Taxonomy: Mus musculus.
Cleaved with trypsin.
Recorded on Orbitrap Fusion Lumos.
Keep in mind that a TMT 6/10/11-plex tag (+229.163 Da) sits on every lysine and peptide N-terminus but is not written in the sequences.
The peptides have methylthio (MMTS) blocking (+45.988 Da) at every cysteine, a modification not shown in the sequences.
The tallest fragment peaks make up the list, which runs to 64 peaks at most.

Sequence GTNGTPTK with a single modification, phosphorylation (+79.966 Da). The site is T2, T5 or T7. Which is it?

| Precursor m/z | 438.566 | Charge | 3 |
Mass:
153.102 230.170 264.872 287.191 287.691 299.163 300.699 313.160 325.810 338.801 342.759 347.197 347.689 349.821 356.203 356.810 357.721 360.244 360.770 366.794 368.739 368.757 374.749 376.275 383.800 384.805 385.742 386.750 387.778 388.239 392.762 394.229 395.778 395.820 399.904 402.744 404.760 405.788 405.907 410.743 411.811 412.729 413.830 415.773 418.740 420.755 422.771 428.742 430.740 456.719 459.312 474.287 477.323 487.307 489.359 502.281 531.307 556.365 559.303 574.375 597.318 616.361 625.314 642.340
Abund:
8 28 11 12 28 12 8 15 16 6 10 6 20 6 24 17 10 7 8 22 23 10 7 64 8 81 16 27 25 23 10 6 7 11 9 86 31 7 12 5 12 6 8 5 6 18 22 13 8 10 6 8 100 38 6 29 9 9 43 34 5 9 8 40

With the modification on T5 there is a fit to y3^2 at 287.691, y2 at 477.323 and y3 at 574.375; with it on T7 there is not. The evidence from b2 at 388.239, b3 at 502.281 and b4 at 559.303 fits T5 and not T2. Result: site T5, GTNGT[Phospho]PTK.

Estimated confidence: 99%
Peaks accounted for: 376.275 (y1) | 477.323 (y2) | 574.375 (y3) | 287.691 (y3^2) | 287.191 (b1) | 388.239 (b2) | 502.281 (b3) | 559.303 (b4) | 459.312 (y2-18) | 556.365 (y3-18) | 357.721 (y5-98^2) | 642.340 (b5-98) | 360.244 (a2) | 474.287 (a3) | 531.307 (a4) | 405.907 (precursor-98^3) | 230.170 (cleaved tag)